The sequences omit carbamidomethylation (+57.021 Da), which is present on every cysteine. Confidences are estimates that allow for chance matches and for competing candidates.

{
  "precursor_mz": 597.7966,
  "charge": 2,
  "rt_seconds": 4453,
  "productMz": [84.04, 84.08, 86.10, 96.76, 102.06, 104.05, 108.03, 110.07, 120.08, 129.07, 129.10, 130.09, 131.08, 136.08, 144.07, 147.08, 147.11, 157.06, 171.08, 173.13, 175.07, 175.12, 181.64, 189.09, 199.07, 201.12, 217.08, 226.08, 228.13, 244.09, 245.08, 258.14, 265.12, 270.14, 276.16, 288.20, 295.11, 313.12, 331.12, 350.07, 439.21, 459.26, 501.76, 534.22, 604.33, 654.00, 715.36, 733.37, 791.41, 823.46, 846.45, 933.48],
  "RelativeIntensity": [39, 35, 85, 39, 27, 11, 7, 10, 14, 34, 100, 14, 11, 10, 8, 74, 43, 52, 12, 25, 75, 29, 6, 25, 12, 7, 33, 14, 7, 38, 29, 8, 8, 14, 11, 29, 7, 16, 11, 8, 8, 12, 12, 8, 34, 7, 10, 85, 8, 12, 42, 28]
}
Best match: SSSSLETNLEK (very high)
Monoisotopic mass: 1193.5776 Da; Precursor mass error: +0.9 ppm; Backbone bonds with an ion: 6 of 10; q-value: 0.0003; Precursor neutral mass: 1193.579 Da; Order not fixed by the main ion series: T7-L9
Matched peaks: 147.11 [y1] | 276.16 [y2] | 604.33 [y5] | 733.37 [y6] | 846.45 [y7] | 175.07 [b2] | 129.10 [y1-H2O] | 130.09 [y1-NH3] | 258.14 [y2-H2O] | 715.36 [y6-H2O] | 501.76 [y9-H2O^2] | 157.06 [b2-H2O] | 244.09 [b3-H2O] | 331.12 [b4-H2O] | 147.08 [a2] | 173.13 [internal SL-CO] | 201.12 [internal SL] | 228.13 [internal NL] | 84.04 [imm(E-H2O)] | 84.08 [imm(K-NH3)] | 86.10 [imm(L/I)] | 102.06 [imm(E)]

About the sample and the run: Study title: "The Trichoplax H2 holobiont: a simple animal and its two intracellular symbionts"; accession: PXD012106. The sample material stems from Trichoplax sp. H2. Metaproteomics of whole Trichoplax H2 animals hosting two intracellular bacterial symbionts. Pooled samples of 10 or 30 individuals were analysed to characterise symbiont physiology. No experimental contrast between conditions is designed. Sample details: material: whole animals. Digest: trypsin. MS instrument: Q Exactive | fragmentation: HCD.